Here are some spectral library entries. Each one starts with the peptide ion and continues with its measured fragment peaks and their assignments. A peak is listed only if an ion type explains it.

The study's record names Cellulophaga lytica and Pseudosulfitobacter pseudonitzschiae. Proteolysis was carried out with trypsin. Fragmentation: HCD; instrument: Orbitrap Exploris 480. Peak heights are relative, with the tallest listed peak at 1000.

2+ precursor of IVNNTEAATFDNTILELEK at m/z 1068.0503
129.102 (103) <y1-H2O>;
147.113 (135) <y1>;
185.165 (403) <a2>;
201.098 (84) <NN-CO internal>;
213.160 (357) <b2>;
214.119 (54) <VN internal>;
216.097 (138) <NT internal>;
229.093 (390) <NN internal>;
243.135 (89) <LE internal>;
258.145 (119) <y2-H2O>;
276.156 (199) <y2>;
312.129 (216) <NNT-H2O internal>;
327.203 (266) <b3>;
328.161 (67) <VNN internal>;
330.141 (233) <NNT internal>;
345.141 (60) <NTE internal>;
389.240 (362) <y3>;
416.180 (65) <NTEA internal>;
429.209 (81) <VNNT internal>;
441.248 (203) <b4>;
500.269 (94) <y4-H2O>;
518.283 (456) <y4>;
524.284 (128) <b5-H2O>;
525.271 (97) <b5-NH3>;
542.295 (300) <b5>;
631.368 (646) <y5>;
653.325 (99) <b6-H2O>;
654.313 (182) <b6-NH3>;
671.338 (148) <b6>;
724.367 (76) <b7-H2O>;
725.353 (211) <b7-NH3>;
742.370 (108) <b7>;
744.459 (152) <y6>;
796.382 (160) <b8-NH3>;
813.408 (95) <b8>;
845.493 (126) <y7>;
896.455 (78) <b9-H2O>;
953.468 (104) <y17-NH3 2+>;
959.539 (350) <y8>;
1059.541 (157) <parent-NH3 2+>;
1074.567 (520) <y9>;
1221.640 (631) <y10>;
1305.652 (62) <y11-NH3>;
1322.686 (1000) <y11>;
1393.721 (861) <y12>;
1446.745 (76) <y13-H2O>;
1447.749 (89) <y13-H2O M+1>;
1464.762 (715) <y13>;
1465.760 (740) <y13 M+1>;
1575.791 (76) <y14-H2O>;
1593.803 (384) <y14>;
1694.861 (141) <y15>
Confidence: 99%

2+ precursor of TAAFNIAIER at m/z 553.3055
120.081 (144) <imm F>;
145.097 (608) <a2>;
155.082 (15) <b2-H2O>;
173.092 (730) <b2>;
175.119 (116) <y1>;
185.130 (26) <IA internal>;
191.117 (136) <AF-CO internal>;
200.140 (25) <NI-CO internal>;
219.114 (62) <AF internal>;
226.119 (37) <b3-H2O>;
228.136 (20) <NI internal>;
244.129 (353) <b3>;
262.120 (53) <FN internal>;
287.136 (22) <y2-NH3>;
304.163 (59) <y2>;
333.156 (91) <AFN internal>;
363.204 (60) <a4>;
391.194 (21) <b4>;
400.222 (27) <y3-NH3>;
417.247 (171) <y3>;
431.747 (21) <y7 2+>;
458.260 (25) <y8-H2O 2+>;
471.258 (32) <y4-NH3>;
487.227 (25) <b5-H2O>;
488.214 (39) <b5-NH3>;
488.284 (632) <y4>;
505.239 (17) <b5>;
601.369 (331) <y5>;
618.321 (23) <b6>;
698.374 (73) <y6-NH3>;
715.411 (762) <y6>;
844.457 (46) <y7-H2O>;
845.462 (185) <y7-NH3>;
862.480 (716) <y7>;
916.489 (28) <y8-NH3>;
933.517 (1000) <y8>;
986.546 (51) <y9-H2O>;
1004.548 (89) <y9>
Confidence: 99%

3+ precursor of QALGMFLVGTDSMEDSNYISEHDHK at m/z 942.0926
101.071 (106) <a1>;
104.053 (107) <imm M>;
110.072 (57) <imm H>;
120.081 (85) <imm F>;
136.076 (81) <imm Y>;
172.108 (331) <a2>;
182.092 (137) <b2-H2O>;
183.077 (77) <b2-NH3>;
200.103 (441) <b2>;
233.166 (53) <FL-CO internal>;
261.159 (94) <FL internal>;
266.162 (106) <y2-H2O>;
284.172 (477) <y2>;
295.177 (86) <b3-H2O>;
296.161 (210) <b3-NH3>;
313.187 (375) <b3>;
336.138 (160) <GMF internal>;
352.200 (73) <b4-H2O>;
353.182 (671) <b4-NH3>;
361.136 (57) <GTDS internal>;
370.209 (114) <b4>;
392.202 (68) <MFL internal>;
399.201 (128) <y3>;
449.222 (169) <LGMF internal>;
483.239 (64) <b5-H2O>;
484.223 (583) <b5-NH3>;
501.252 (88) <b5>;
536.258 (242) <y4>;
615.283 (95) <y10 2+>;
630.304 (112) <b6-H2O>;
631.292 (388) <b6-NH3>;
648.317 (106) <b6>;
665.300 (135) <y5>;
737.315 (65) <y12 2+>;
743.389 (161) <b7-H2O>;
744.377 (185) <b7-NH3>;
752.332 (686) <y6>;
761.402 (68) <b7>;
842.461 (209) <b8-H2O>;
846.351 (181) <y14 2+>;
860.475 (82) <b8>;
865.421 (346) <y7>;
903.872 (95) <y15 2+>;
936.089 (292) <parent-H2O 3+>;
945.386 (56) <y16-H2O 2+>;
954.391 (127) <y16 2+>;
973.898 (254) <y17-H2O 2+>;
982.902 (1000) <y17 2+>;
1023.434 (162) <y18-H2O 2+>;
1028.482 (198) <y8>;
1032.439 (614) <y18 2+>;
1079.983 (100) <y19-H2O 2+>;
1080.461 (96) <y19-NH3 2+>;
1088.981 (440) <y19 2+>;
1142.534 (135) <y9>;
1153.507 (70) <y20-H2O 2+>;
1154.002 (120) <y20-NH3 2+>;
1162.515 (401) <y20 2+>;
1202.588 (51) <b12-H2O>;
1228.031 (105) <y21 2+>;
1229.558 (310) <y10>;
1248.021 (78) <y22-NH3 2+>;
1256.545 (270) <y22 2+>;
1262.556 (70) <b23-NH3 2+>;
1304.579 (57) <y23-NH3 2+>;
1313.094 (209) <y23 2+>;
1344.585 (236) <y11>;
1473.628 (188) <y12>;
1604.678 (57) <y13>;
1964.797 (66) <y17>
Confidence: 99%

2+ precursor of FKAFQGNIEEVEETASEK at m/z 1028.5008
101.071 (77) <imm Q>;
120.081 (197) <imm F>;
129.102 (1000) <y1-H2O>;
130.086 (86) <y1-NH3>;
147.113 (246) <y1>;
191.117 (65) <AF-CO internal>;
219.113 (53) <AF internal>;
228.134 (181) <NI internal>;
258.145 (96) <y2-H2O>;
259.144 (53) <b2-NH3>;
276.136 (60) <FQ internal>;
276.172 (529) <b2>;
329.197 (121) <b3-H2O>;
347.211 (395) <b3>;
363.188 (413) <y3>;
434.225 (314) <y4>;
466.282 (93) <a4>;
494.277 (214) <b4>;
535.274 (357) <y5>;
605.302 (96) <b5-NH3>;
622.338 (232) <b5>;
632.320 (70) <b11 2+>;
646.299 (61) <y6-H2O>;
664.316 (315) <y6>;
679.357 (81) <b6>;
761.372 (58) <b13 2+>;
775.349 (57) <y7-H2O>;
776.376 (53) <b7-NH3>;
793.362 (442) <y7>;
803.377 (62) <b14-NH3 2+>;
838.399 (74) <b15-H2O 2+>;
847.401 (62) <b15 2+>;
878.487 (56) <a8>;
882.417 (99) <b16-NH3 2+>;
890.916 (59) <b16 2+>;
892.428 (285) <y8>;
906.481 (203) <b8>;
954.963 (248) <y17 2+>;
1003.454 (56) <y9-H2O>;
1019.500 (336) <parent-H2O 2+>;
1019.995 (601) <parent-NH3 2+>;
1021.469 (331) <y9>;
1035.522 (144) <b9>;
1132.518 (76) <y10-H2O>;
1150.513 (608) <y10>;
1164.574 (114) <b10>;
1245.635 (80) <b11-H2O>;
1263.604 (356) <y11>;
1377.638 (168) <y12>;
1392.699 (111) <b12>;
1434.663 (777) <y13>;
1521.719 (86) <b13>;
1522.727 (126) <b13 M+1>;
1545.681 (184) <y14-NH3>;
1562.736 (248) <y14>;
1693.833 (52) <b15>;
1709.797 (197) <y15>;
1780.832 (310) <b16>
Confidence: 99%